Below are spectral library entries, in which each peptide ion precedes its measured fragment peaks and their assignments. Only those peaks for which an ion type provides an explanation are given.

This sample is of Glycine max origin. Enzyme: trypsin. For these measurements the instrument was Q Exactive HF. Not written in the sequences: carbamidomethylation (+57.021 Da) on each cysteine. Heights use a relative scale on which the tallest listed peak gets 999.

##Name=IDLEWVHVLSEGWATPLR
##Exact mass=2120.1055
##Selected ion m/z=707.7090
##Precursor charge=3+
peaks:
[158.092,50] = y1-NH3
[159.091,999] = W immonium
[175.118,304] = y1
[201.123,451] = a2
[209.140,103] = int(VH-CO)
[215.138,69] = int(LE-CO)
[216.113,79] = int(GW-CO)
[229.118,641] = b2
[237.133,396] = int(VH)
[243.132,63] = int(LE)
[244.109,76] = int(GW)
[286.153,76] = int(WV)
[336.202,120] = int(VHV)
[358.160,245] = int(DLE)
[368.229,242] = y3-NH3
[385.253,403] = y3
[423.214,138] = int(WVH)
[486.301,447] = y4
[544.238,70] = int(DLEW)
[557.337,620] = y5
[743.418,111] = y6
[800.436,402] = y7
[929.481,104] = y8
[930.485,117] = y8 isotope
[992.510,94] = b8
[1016.523,416] = y9
[1129.592,538] = y10
[1228.676,321] = y11
[1365.722,272] = y12
ID confidence: 99%

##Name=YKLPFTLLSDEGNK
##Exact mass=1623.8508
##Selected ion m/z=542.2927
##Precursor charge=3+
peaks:
[120.081,971] = F immonium
[129.102,900] = y1-H2O
[130.086,193] = y1-NH3
[136.076,519] = Y immonium
[147.113,336] = y1
[173.128,118] = int(LS-CO)
[183.149,121] = int(LP-CO)
[187.144,154] = int(TL-CO)
[197.129,116] = int(TL-H2O)
[201.123,155] = int(LS)
[203.066,116] = int(SD)
[211.143,79] = int(LP)
[215.139,99] = int(TL)
[217.133,190] = int(PF-CO)
[244.130,83] = y2-NH3
[245.128,125] = int(PF)
[261.155,203] = y2
[292.165,124] = b2
[302.099,79] = int(DEG)
[318.178,374] = y3
[325.187,85] = b5++
[328.165,150] = int(PFT-H2O)
[346.176,161] = int(PFT)
[405.249,117] = b3
[429.205,139] = y4-H2O
[447.219,335] = y4
[459.261,97] = int(LPFT)
[562.244,210] = y5
[649.278,999] = y6
[732.408,117] = b6-H2O
[750.421,211] = b6
[762.360,519] = y7
[863.506,115] = b7
[875.442,129] = y8
ID confidence: 99%

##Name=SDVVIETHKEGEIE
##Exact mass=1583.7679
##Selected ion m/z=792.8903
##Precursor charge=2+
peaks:
[110.071,45] = H immonium
[148.060,68] = y1
[171.149,59] = int(VV-CO)
[175.070,40] = a2
[185.165,70] = int(VI-CO)
[199.144,60] = int(VV)
[203.066,187] = b2
[213.159,29] = int(VI)
[239.113,55] = int(TH)
[243.134,46] = y2-H2O
[261.144,121] = y2
[266.161,80] = int(HK)
[274.139,98] = a3
[302.134,999] = b3
[316.114,31] = int(EGE)
[367.209,43] = int(THK)
[373.208,83] = a4
[383.193,16] = b4-H2O
[401.203,344] = b4
[429.196,15] = y4-H2O
[481.240,31] = int(IETH)
[496.251,68] = int(ETHK)
[514.286,38] = b5
[592.795,47] = y10++
[642.329,49] = y11++
[691.864,18] = y12++
[704.343,186] = y6
[841.403,115] = y7
[924.438,227] = y8-H2O
[942.449,155] = y8
[1009.527,50] = b9
[1053.490,69] = y9-H2O
[1071.496,160] = y9
[1166.572,18] = y10-H2O
[1184.576,199] = y10
[1283.648,71] = y11
[1324.635,62] = b12
ID confidence: 99%

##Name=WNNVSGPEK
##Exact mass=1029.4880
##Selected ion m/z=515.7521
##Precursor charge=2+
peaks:
[72.082,595] = V immonium
[84.045,136] = E-H2O immonium
[84.081,255] = K-NH3 immonium
[87.056,75] = N immonium
[102.055,149] = E immonium
[129.102,283] = y1-H2O
[130.086,140] = y1-NH3
[147.113,245] = y1
[159.092,999] = W immonium
[284.102,283] = b2-NH3
[301.128,123] = b2
[371.155,70] = int(SGPE)
[373.205,151] = y3
[430.230,245] = y4
[616.330,121] = y6
[730.373,172] = y7
[844.413,207] = y8
ID confidence: 99%

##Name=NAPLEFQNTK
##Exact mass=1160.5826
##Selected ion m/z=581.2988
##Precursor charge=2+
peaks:
[84.045,39] = E-H2O immonium
[84.082,62] = K-NH3 immonium
[86.097,83] = L/I immonium
[87.056,102] = a1
[101.072,37] = Q immonium
[120.081,54] = F immonium
[129.102,64] = y1-H2O
[130.086,39] = y1-NH3
[147.113,99] = y1
[158.092,999] = a2
[169.061,19] = b2-NH3
[169.098,18] = int(AP)
[183.149,877] = int(PL-CO)
[186.087,248] = b2
[211.144,350] = int(PL)
[216.098,15] = int(NT)
[230.151,19] = y2-H2O
[243.110,29] = int(QN)
[243.134,55] = int(LE)
[248.161,97] = y2
[266.113,43] = b3-NH3
[276.135,96] = int(FQ)
[283.140,136] = b3
[340.187,203] = int(PLE)
[344.156,13] = int(QNT)
[344.192,17] = y3-H2O
[345.177,50] = y3-NH3
[362.203,174] = y3
[387.165,21] = int(EFQ-H2O)
[390.178,15] = int(FQN)
[405.176,15] = int(EFQ)
[472.251,38] = y4-H2O
[473.235,101] = y4-NH3
[487.256,59] = int(PLEF)
[488.758,247] = y8++
[490.263,122] = y4
[619.319,19] = y5-H2O
[637.330,356] = y5
[729.354,17] = int(PLEFQN)
[748.363,110] = y6-H2O
[766.372,582] = y6
[879.455,366] = y7
[958.490,14] = y8-H2O
[976.507,315] = y8
ID confidence: 99%